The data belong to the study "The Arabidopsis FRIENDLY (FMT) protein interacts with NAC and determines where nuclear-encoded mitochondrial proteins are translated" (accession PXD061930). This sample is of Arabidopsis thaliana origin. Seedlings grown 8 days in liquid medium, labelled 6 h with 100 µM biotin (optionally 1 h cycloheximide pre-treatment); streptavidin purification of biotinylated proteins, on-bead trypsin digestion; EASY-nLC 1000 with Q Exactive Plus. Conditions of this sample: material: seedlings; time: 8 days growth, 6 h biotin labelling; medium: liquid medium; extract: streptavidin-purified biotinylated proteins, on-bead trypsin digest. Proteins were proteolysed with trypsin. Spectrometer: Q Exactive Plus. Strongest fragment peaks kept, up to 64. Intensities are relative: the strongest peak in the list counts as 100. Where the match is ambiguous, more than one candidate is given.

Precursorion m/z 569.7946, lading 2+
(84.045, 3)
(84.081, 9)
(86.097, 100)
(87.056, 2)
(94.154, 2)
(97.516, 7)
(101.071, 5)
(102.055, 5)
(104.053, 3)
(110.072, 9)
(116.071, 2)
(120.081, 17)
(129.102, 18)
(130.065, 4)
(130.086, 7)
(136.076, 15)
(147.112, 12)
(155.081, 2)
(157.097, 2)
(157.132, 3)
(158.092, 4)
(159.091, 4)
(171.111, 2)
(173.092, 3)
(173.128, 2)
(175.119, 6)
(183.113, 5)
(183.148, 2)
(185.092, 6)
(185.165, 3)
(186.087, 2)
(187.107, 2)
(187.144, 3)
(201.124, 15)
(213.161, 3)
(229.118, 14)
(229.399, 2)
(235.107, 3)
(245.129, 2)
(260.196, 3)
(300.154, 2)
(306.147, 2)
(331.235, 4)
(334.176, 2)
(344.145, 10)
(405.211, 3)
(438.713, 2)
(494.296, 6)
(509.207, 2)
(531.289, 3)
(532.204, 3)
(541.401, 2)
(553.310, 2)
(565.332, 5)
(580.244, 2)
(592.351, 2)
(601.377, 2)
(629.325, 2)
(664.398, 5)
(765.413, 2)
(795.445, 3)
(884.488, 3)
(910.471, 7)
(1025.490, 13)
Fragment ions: 147.112 y(1)+ | 260.196 y(2)+ | 331.235 y(3)+ | 494.296 y(4)+ | 565.332 y(5)+ | 664.398 y(6)+ | 795.445 y(7)+ | 910.471 y(8)+ | 1025.490 y(9)+ | 229.118 b(2)+ | 344.145 b(3)+ | 129.102 y(1)-H2O+ | 130.086 y(1)-NH3+ | 201.124 a(2)+ | 171.111 int. VA | 235.107 int. AY | 334.176 int. VAY | 405.211 int. VAYA | 84.081 immonium K-NH3 | 86.097 immonium L/I | 104.053 immonium M | 136.076 immonium Y
Possible identities:
- IDDMVAYALK: very high
PTMs: none
Molecular formula: C51H83N11O16S
Calculated mass: 1137.5740 Da
Precursor error: +0.6 ppm
Cleavages seen: 9 of 9
Source protein: Cytosolic isocitrate dehydrogenase [NADP] (CICDH, Q9SRZ6)
Position in protein: 251-260
Species: Arabidopsis thaliana
Precursor neutral mass: 1137.575 Da
Cleavage: one end was not made by the enzyme
Order taken from the database: none